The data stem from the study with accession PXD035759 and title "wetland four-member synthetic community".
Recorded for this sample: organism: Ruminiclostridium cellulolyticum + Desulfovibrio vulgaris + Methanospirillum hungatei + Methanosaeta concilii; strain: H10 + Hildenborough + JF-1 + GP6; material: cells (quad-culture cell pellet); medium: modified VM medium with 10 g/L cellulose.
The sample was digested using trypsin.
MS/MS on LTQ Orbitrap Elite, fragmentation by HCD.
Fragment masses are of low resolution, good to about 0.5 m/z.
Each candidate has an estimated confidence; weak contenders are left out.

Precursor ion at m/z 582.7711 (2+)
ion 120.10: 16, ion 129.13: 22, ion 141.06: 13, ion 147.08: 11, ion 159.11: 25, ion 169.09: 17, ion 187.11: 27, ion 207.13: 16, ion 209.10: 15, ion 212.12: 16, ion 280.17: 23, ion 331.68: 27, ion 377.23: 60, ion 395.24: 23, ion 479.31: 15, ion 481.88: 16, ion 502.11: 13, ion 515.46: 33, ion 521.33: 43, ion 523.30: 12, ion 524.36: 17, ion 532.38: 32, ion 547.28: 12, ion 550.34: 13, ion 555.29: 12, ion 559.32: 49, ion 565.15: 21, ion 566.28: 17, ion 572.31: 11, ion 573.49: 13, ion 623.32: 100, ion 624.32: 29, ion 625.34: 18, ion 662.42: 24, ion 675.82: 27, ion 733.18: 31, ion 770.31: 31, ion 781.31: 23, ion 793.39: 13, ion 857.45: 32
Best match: [Gln->pyro-Glu]-QPVSFGSANM[Oxidation]K [99%]
Backbone bonds with an ion: 7 of 10
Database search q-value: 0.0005
From protein: cellulase (Ccel_0736, B8I7V8)
Residues: 304-314
Protein's organism: Ruminiclostridium cellulolyticum
Order taken from the database: Q1-P2, A8-M10
Peaks accounted for: {"imm(F)": 120.10, "y1-H2O": 129.13, "y1": 147.08, "b2": 209.10, "a3": 280.17, "b4-H2O": 377.23, "b4": 395.24, "y4": 479.31, "b5-H2O": 524.36, "y5": 566.28, "y6": 623.32, "y6 isotope": 624.32, "y7": 770.31, "y8": 857.45}